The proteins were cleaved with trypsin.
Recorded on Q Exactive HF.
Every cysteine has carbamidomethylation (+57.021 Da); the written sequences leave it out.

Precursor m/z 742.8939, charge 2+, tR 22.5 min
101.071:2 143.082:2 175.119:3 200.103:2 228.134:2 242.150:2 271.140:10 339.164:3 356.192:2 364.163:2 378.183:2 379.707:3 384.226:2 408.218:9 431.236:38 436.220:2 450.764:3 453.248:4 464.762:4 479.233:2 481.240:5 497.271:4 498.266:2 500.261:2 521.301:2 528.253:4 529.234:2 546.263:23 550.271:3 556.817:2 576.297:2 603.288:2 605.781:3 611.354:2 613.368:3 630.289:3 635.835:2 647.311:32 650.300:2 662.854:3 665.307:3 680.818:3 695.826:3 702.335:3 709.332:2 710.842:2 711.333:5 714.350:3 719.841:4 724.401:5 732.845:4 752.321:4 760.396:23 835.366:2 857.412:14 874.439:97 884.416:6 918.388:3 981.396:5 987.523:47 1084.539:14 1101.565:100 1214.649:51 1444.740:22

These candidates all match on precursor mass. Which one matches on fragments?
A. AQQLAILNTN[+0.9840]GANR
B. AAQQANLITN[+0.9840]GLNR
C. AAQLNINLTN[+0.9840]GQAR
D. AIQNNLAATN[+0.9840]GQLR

C (AAQLNINLTN[+0.9840]GQAR). How many b and y ions match? 2 for A, 4 for B, 14 for C and 2 for D.

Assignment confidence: very high
Peak assignments:
101.071	Imm-Q
143.082	b2
175.119	y1
200.103	int AQ
228.134	int LN
242.150	int QL
271.140	b3
356.192	int QLN
384.226	b4
431.236	y4
481.240	b5-NH3
498.266	b5
529.234	y5-NH3
546.263	y5
611.354	b6
630.289	y6-NH3
647.311	y6
662.854	y12-H2O²⁺
760.396	y7
857.412	y8-NH3
874.439	y8
987.523	y9
1084.539	y10-NH3
1101.565	y10
1214.649	y11